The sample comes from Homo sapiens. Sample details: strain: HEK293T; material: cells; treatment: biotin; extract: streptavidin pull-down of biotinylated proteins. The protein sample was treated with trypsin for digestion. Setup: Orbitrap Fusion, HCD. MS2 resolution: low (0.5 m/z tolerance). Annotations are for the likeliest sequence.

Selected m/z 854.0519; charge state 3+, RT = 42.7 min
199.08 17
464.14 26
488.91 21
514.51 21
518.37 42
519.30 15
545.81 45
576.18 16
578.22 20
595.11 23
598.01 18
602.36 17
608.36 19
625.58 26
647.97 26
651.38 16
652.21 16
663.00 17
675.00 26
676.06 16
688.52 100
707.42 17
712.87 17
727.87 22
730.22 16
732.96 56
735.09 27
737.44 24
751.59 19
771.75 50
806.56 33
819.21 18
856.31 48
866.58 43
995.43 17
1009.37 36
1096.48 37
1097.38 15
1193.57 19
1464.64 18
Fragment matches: no assignments
Match: no peptide assigned